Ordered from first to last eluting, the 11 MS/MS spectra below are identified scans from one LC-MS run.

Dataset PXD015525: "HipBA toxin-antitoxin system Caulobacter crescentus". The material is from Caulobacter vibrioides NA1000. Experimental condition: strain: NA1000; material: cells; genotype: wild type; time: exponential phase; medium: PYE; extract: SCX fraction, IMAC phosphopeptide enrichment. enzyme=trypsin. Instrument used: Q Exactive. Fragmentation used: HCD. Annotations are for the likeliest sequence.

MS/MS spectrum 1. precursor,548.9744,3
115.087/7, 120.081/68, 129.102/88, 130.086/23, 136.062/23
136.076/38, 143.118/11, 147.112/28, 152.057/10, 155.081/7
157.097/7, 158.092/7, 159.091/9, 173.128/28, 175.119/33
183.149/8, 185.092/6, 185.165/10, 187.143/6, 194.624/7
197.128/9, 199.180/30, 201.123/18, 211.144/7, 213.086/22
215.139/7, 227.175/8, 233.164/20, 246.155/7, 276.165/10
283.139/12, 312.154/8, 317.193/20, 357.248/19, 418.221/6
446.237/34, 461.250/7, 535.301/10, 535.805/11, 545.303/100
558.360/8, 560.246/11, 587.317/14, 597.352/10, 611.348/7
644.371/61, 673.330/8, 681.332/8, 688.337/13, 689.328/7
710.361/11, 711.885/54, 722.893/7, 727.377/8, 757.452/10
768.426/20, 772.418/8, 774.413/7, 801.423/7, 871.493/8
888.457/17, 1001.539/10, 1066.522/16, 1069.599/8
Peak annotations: 175.12: y1 +R; 246.16: y2 +A; 317.19: y3 +A; 446.24: y4 +E; 545.30: y5 +V; 644.37: y6 +V; 757.45: y7 +L; 871.49: y8 +N; 722.89: y13²⁺; 201.12: b2 +SL; 611.35: b6; 774.41: b7 +Y; 888.46: b8 +N; 1001.54: b9 +L; 158.09: y1-NH3; 173.13: a2; 283.14: int. PGQ; 560.25: int. PGQYN; 673.33: int. PGQYNL; 136.08: imm(Y)
Possible sequences:
#1 SLKPGQYNLVVEAAR, 0.99
Molecular formula: C73H121N21O22 | Theoretical neutral mass: 1643.8995 Da

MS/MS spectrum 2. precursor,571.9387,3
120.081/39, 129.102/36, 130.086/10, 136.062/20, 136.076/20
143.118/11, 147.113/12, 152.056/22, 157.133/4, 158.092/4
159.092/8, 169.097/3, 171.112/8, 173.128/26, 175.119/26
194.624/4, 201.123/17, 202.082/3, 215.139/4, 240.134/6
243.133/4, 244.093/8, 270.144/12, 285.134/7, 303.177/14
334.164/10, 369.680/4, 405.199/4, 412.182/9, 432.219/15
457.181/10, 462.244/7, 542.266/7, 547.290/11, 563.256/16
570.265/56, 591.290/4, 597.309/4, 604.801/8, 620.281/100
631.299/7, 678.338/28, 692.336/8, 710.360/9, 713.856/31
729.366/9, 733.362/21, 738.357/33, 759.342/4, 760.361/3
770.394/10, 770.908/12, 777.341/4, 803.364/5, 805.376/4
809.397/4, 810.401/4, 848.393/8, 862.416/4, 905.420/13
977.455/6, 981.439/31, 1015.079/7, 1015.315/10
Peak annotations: 175.12: y1 +R; 303.18: y3 +AG; 432.22: y4 +E; 563.26: y5 +M; 620.28: y6 +G; 733.36: y7 +I; 848.39: y8 +D; 905.42: y9 +G; 285.13: b2 +HF; 457.18: b4 +GD; 570.27: b5 +L; 334.16: b6²⁺ +P; 738.36: b7 +A; 369.68: b7²⁺; 809.40: b8 +A; 405.20: b8²⁺; 981.44: b10 +GD; 158.09: y1-NH3; 710.36: a7; 143.12: int. IG-CO; 169.10: int. PA; 171.11: int. IG; 240.13: int. PAA; 244.09: int. AGD; 412.18: int. PAAGD; 120.08: imm(F); 810.40: b8+i
Possible sequences:
#1 HFGDLPAAGDIGMEAGR, 0.99
Molecular formula: C73H112N22O24S | Theoretical neutral mass: 1712.7941 Da

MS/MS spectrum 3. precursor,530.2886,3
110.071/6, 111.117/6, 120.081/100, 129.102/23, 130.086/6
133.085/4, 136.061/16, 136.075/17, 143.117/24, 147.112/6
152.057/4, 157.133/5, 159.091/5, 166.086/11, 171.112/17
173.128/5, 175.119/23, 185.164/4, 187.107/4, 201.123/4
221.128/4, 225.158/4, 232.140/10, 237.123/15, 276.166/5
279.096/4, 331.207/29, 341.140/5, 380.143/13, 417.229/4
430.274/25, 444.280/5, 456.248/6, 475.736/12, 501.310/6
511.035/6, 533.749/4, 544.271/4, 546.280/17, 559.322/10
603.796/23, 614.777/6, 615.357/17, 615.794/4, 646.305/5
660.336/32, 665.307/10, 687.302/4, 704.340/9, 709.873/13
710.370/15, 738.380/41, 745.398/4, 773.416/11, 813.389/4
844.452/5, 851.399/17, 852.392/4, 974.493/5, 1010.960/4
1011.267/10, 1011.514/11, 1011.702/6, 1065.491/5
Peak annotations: 175.12: y1 +R; 546.28: y9²⁺; 603.80: y10²⁺ +D; 660.34: y11²⁺ +L; 709.87: y12²⁺ +V; 738.38: y13²⁺ +G; 171.11: b2 +LG; 646.31: y5-NH3; 143.12: a2; 710.37: y12²⁺+i
Possible sequences:
#1 LGVLDSEVISMNRR, 0.90
Molecular formula: C66H117N21O22S | Theoretical neutral mass: 1587.8403 Da

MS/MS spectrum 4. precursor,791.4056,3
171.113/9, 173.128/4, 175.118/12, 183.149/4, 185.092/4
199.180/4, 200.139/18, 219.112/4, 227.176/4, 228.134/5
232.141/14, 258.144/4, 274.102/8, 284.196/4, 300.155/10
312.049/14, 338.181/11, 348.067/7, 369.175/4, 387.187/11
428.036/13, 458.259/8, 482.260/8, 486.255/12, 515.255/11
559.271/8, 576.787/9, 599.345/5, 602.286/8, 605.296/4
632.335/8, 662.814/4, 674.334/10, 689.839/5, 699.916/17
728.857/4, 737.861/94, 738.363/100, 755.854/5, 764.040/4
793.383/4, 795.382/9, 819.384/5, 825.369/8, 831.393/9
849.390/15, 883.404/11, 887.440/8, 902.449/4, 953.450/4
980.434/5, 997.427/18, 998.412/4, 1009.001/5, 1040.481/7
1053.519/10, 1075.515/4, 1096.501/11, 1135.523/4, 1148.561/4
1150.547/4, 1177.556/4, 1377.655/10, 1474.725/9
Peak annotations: 559.27: y5; 825.37: y7 +HE; 997.43: y9 +GD; 1096.50: y10 +V; 605.30: y11²⁺ +L; 1377.66: y13 +PA; 1474.73: y14 +P; 737.86: y14²⁺; 795.38: y15²⁺ +D; 887.44: y17²⁺ +LA; 486.26: b5; 599.35: b6 +I; 258.14: y2-H2O; 387.19: y3-H2O; 728.86: y14-H2O²⁺; 284.20: int. GLI; 300.16: int. EGL; 738.36: y14²⁺+i
Possible sequences:
#1 VSEGLILADPPALVGDHEGPEEK, 0.90
Molecular formula: C104H166N26O37 | Theoretical neutral mass: 2371.1907 Da

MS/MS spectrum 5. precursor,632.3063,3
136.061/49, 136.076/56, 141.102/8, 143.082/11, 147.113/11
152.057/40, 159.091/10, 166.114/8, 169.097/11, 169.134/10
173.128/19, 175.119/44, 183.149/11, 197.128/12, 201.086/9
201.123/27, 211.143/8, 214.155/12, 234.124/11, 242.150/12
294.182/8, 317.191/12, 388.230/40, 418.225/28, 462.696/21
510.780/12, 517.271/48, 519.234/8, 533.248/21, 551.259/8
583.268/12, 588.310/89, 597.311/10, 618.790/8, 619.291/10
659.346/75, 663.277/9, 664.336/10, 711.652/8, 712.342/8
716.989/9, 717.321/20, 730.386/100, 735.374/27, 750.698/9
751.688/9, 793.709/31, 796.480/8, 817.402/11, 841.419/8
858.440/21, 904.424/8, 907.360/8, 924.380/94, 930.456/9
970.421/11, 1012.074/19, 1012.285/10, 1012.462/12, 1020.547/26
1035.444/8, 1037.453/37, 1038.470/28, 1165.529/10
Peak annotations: 175.12: y1 +R; 317.19: y3 +AA; 388.23: y4 +A; 517.27: y5 +E; 588.31: y6 +A; 659.35: y7 +A; 730.39: y8 +A; 858.44: y9 +Q; 817.40: y15²⁺; 533.25: b4; 924.38: b7 +FED; 462.70: b7²⁺; 1037.45: b8 +L; 519.23: b8²⁺; 1165.53: b9 +Q; 583.27: b9²⁺; 618.79: b10²⁺ +A; 841.42: y9-NH3; 907.36: b7-NH3; 234.12: a2; 143.08: int. AA; 201.09: int. AE; 214.16: int. LQ-CO; 242.15: int. LQ; 619.29: b10²⁺+i
Possible sequences:
#1 NFDRFEDLQAAAEAAAR, 0.99
Molecular formula: C81H123N25O28 | Theoretical neutral mass: 1893.8969 Da

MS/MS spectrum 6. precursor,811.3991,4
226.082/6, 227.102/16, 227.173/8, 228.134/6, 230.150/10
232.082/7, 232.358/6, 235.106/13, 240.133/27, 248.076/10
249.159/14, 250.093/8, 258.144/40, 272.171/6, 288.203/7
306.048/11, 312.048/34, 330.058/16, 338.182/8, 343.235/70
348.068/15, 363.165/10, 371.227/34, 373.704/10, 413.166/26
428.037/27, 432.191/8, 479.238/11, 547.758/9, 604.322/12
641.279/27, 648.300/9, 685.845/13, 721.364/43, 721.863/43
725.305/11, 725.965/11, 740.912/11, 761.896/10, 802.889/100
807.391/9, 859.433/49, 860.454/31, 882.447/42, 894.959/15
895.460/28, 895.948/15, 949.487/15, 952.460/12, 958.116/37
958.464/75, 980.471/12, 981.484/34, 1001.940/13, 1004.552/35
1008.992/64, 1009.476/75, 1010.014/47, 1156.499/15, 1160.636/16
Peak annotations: 479.24: y8²⁺; 685.85: y11²⁺ +YIH; 721.36: y12²⁺ +A; 802.89: y13²⁺ +Y; 859.43: y14²⁺ +L; 894.96: y15²⁺ +A; 980.47: y17²⁺ +GN; 1008.99: y18²⁺ +G; 958.12: y26³⁺; 258.14: b3 +LSG; 371.23: b4 +I; 240.13: b3-H2O; 230.15: a3; 343.24: a4; 413.17: int. PEGE; 641.28: int. PEGELD; 721.86: y12²⁺+i; 895.46: y15²⁺+i
Possible sequences:
#1 LSGIPEGELDSQGGNALYAYIHPDDREAVR, 0.90
Molecular formula: C140H216N40O49 | Theoretical neutral mass: 3241.5640 Da

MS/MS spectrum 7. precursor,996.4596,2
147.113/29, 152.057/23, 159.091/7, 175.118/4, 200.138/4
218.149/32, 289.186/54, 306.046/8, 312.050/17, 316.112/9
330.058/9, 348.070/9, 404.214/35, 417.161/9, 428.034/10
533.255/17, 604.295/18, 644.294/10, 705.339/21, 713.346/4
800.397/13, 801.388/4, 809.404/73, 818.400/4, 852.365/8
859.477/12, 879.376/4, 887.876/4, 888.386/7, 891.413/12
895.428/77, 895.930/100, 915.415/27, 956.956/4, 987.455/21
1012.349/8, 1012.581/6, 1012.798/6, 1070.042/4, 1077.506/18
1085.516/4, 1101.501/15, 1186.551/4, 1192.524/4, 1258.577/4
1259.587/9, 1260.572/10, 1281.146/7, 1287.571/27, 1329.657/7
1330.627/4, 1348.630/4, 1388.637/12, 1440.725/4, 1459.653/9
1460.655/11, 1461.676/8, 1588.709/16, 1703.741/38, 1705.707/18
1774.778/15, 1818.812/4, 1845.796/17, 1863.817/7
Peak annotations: 147.11: y1 +K; 218.15: y2 +A; 289.19: y3 +A; 404.21: y4 +D; 533.26: y5 +E; 604.30: y6 +A; 705.34: y7 +T; 891.41: y8 +W; 1077.51: y9 +W; 1192.52: y10 +D; 1348.63: y11 +R; 809.40: y14²⁺ +GVL; 895.43: y16²⁺ +GD; 644.29: b7; 800.40: b8 +R; 915.42: b9 +D; 1101.50: b10 +W; 1287.57: b11 +W; 1388.64: b12 +T; 1459.65: b13 +A; 1588.71: b14 +E; 1703.74: b15 +D; 852.37: b15²⁺; 1774.78: b16 +A; 887.88: b16²⁺; 1845.80: b17 +A; 200.14: y2-H2O; 1330.63: y11-H2O; 879.38: b16-NH3²⁺; 1259.59: a11; 987.46: parent-H2O²⁺; 316.11: int. AED; 417.16: int. TAED; 159.09: imm(W); 895.93: y16²⁺+i; 1460.66: b13+i
Possible sequences:
#1 SDGDGVLRDWWTAEDAAK, 0.99
Molecular formula: C86H126N24O31 | Theoretical neutral mass: 1990.9021 Da

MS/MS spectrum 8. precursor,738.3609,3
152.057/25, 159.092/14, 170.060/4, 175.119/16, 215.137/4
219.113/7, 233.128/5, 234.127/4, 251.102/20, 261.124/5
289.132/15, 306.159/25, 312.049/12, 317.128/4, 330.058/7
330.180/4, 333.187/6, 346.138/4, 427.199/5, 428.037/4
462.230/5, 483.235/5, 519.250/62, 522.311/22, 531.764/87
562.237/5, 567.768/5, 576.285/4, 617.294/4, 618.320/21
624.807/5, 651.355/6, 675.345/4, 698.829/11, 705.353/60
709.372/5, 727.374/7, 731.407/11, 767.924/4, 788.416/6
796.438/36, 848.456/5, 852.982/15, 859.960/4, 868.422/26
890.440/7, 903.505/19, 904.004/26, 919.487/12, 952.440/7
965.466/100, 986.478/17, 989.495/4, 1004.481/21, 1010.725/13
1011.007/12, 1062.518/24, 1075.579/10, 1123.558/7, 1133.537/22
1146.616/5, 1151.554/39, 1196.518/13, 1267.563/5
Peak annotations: 175.12: y1 +R; 333.19: y3 +TG; 462.23: y4 +E; 519.25: y5 +G; 618.32: y6 +V; 705.35: y7 +S; 868.42: y8 +Y; 965.47: y9 +P; 483.24: y9²⁺; 1062.52: y10 +P; 531.76: y10²⁺; 727.37: b6; 890.44: b7 +Y; 1004.48: b8 +N; 1151.55: b9 +F; 576.29: b9²⁺; 624.81: b10²⁺ +P; 346.14: b3-H2O; 709.37: b6-H2O; 986.48: b8-H2O; 1133.54: b9-H2O; 567.77: b9-NH3²⁺; 1123.56: a9; 233.13: int. PY-CO; 251.10: int. YS; 261.12: int. PY; 562.24: int. HYNF
Possible sequences:
#1 ESFLLHYNFPPYSVGETGR, 0.99
Molecular formula: C103H145N25O30 | Theoretical neutral mass: 2212.0589 Da

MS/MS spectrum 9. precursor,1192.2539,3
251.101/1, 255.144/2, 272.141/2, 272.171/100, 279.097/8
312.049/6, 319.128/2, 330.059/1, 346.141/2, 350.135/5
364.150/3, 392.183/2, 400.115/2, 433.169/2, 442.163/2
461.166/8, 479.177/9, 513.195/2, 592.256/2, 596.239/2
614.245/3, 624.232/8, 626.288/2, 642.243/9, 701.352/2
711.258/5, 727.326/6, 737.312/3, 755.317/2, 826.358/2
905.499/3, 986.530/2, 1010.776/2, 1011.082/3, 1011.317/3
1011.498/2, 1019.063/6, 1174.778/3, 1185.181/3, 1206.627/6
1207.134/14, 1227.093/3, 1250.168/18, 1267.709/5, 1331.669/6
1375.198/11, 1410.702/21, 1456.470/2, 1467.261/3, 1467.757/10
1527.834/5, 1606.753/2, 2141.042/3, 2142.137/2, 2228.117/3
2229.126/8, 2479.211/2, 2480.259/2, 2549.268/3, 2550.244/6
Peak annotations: 272.17: y2 +PR; 701.35: y7; 986.53: y10 +LAT; 1267.71: y13 +PAI; 1527.83: y15 +PY; 905.50: y18²⁺ +GPK; 1019.06: y20²⁺ +NI; 1206.63: y23²⁺ +PYD; 1250.17: y24²⁺ +S; 1331.67: y25²⁺ +Y; 1375.20: y26²⁺ +S; 1410.70: y27²⁺ +A; 1467.26: y28²⁺ +I; 364.15: b3 +EAY; 479.18: b4 +D; 642.24: b5 +Y; 755.32: b6 +I; 826.36: b7 +A; 255.14: y2-NH3; 346.14: b3-H2O; 461.17: b4-H2O; 624.23: b5-H2O; 737.31: b6-H2O; 614.25: a5; 727.33: a6; 251.10: int. SY; 279.10: int. YD; 350.14: int. AYD; 392.18: int. DYI; 442.16: int. YDY; 513.20: int. AYDY; 1207.13: y23²⁺+i; 1467.76: y28²⁺+i
Possible sequences:
#1 EAYDYIASYSPYDNIGPKPYPAILATGGLSDPR, 0.90
Molecular formula: C164H240N38O52 | Theoretical neutral mass: 3573.7304 Da

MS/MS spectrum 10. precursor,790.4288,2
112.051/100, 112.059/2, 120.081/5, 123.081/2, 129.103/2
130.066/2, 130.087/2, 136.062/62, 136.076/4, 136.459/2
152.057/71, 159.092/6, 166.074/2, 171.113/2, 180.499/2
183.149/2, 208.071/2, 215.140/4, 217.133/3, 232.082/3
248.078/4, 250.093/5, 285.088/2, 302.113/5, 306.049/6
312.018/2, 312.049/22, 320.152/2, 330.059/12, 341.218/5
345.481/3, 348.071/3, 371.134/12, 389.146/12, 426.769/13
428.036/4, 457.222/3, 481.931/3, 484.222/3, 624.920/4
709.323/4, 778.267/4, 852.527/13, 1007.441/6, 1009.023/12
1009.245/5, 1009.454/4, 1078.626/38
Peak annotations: 852.53: y8; 426.77: y8²⁺; 1078.63: y10 +PE; 302.11: b2 +WD; 389.15: b3 +S; 371.13: b3-H2O; 484.22: b4-H2O; 159.09: imm(W)
Possible sequences:
#1 WDSIPEPPVLSALR, 0.90
Molecular formula: C73H114N18O21 | Theoretical neutral mass: 1578.8406 Da

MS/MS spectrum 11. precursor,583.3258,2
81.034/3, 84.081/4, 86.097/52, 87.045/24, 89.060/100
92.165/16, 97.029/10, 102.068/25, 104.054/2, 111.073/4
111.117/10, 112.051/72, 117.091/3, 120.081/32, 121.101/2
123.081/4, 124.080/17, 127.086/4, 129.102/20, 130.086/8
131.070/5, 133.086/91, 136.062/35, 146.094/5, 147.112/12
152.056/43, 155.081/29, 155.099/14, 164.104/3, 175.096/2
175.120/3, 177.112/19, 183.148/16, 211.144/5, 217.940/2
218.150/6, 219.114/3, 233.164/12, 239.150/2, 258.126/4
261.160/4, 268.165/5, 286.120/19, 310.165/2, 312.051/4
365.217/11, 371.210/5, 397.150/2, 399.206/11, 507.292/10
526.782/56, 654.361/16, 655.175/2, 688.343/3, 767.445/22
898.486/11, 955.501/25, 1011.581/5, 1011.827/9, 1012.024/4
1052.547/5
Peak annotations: 147.11: y1 +K; 218.15: y2 +A; 365.22: y3 +F; 507.29: y5 +AA; 654.36: y6 +F; 767.45: y7 +L; 898.49: y8 +M; 955.50: y9 +G; 526.78: y10²⁺ +P; 211.14: b2 +LP; 268.17: b3 +G; 399.21: b4 +M; 129.10: y1-H2O; 130.09: y1-NH3; 183.15: a2; 371.21: a4; 286.12: int. PGM; 84.08: imm(K-NH3); 86.10: imm(L/I); 104.05: imm(M); 120.08: imm(F)
Possible sequences:
#1 LPGMLFAAFAK, 0.99
Molecular formula: C57H88N12O12S | Theoretical neutral mass: 1164.6365 Da